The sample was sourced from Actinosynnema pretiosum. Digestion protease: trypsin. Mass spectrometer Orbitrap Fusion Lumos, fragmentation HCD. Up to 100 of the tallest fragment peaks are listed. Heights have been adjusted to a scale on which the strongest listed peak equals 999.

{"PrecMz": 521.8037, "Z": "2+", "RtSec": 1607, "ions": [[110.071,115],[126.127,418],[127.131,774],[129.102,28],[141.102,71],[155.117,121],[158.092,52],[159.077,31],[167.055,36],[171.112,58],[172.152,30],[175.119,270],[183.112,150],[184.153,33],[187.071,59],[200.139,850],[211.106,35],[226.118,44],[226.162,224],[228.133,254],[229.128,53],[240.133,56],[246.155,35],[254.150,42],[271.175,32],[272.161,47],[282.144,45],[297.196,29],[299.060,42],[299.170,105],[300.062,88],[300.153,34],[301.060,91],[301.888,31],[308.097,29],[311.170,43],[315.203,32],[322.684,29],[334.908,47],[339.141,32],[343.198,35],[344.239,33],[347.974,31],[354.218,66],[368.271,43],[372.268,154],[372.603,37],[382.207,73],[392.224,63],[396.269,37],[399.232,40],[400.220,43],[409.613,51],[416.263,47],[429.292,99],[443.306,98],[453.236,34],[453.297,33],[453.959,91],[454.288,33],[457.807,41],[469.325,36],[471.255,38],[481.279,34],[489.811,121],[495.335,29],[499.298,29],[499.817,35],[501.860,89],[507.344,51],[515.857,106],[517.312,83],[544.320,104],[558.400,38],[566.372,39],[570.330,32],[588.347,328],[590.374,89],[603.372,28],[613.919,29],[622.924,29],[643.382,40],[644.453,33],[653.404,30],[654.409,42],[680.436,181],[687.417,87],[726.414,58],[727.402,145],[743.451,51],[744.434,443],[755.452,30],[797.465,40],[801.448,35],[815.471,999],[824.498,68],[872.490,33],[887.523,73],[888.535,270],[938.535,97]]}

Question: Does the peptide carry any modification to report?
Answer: Nope.

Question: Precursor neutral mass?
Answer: 1041.593 Da [(m/z − 1.00728) × 2].

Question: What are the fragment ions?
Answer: y9 (815.471) | a2 (200.139) | y8 (744.434) | y6 (588.347) | y1 (175.119) | b2 (228.133) | y8-NH3 (727.402) | b3 (299.170) | y7 (687.417) | y5 (517.312) | int(VA) (171.112) | y8-H2O (726.414) | y2-NH3 (229.128) | y1-NH3 (158.092) | int(VAT) (272.161) | y4 (416.263) | b3-NH3 (282.144) | int(VAT-H2O) (254.150) | y4-NH3 (399.232) | y2 (246.155) | int(VATA) (343.198) | b2-NH3 (211.106) | a3 (271.175) | y6-H2O (570.330) | y5-H2O (499.298)

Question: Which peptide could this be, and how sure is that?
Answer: NIAGVATAVAR [0.99]

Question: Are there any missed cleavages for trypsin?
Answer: No, none.

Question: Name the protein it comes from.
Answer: Circadian input-output histidine kinase CikA (KCV87_30010, A0AA45R7X1), residues 454 to 464.